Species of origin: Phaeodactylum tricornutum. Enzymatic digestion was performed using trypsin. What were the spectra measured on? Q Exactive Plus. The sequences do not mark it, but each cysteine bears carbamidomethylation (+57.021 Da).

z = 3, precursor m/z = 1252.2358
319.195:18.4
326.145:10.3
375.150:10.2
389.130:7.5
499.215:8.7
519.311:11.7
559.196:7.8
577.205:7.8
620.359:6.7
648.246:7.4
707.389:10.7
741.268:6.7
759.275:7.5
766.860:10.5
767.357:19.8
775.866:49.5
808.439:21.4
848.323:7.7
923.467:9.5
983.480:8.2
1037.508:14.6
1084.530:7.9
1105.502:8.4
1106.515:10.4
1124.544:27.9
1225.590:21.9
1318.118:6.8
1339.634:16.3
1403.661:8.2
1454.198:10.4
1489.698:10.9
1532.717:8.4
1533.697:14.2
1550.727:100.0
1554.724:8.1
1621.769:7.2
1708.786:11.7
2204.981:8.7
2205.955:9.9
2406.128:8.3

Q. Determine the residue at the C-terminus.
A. K = lysine.

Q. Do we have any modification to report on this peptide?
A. No.

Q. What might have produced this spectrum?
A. {"STADSDAEATTATKPTPANTDSAPNNTSNDTSTSLATK": "99%"}

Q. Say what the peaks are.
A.
319.195: y3
326.145: int(PNN)
375.150: b4
389.130: int(ADSD)
499.215: int(PANTD)
519.311: y5
559.196: b6-H2O
577.205: b6
620.359: y6
648.246: b7
707.389: y7
759.275: b8-H2O
766.860: y15-H2O++
767.357: y15-NH3++
775.866: y15++
808.439: y8
848.323: b9
923.467: y9
1037.508: y10
1106.515: y11-H2O
1124.544: y11
1225.590: y12
1339.634: y13
1403.661: y28++
1454.198: y29++
1489.698: y30++
1532.717: y15-H2O
1533.697: y15-NH3
1550.727: y15
1621.769: y16
1708.786: y17
2204.981: b23

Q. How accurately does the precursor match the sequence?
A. Expected m/z 1252.2385; deviation -2.2 ppm.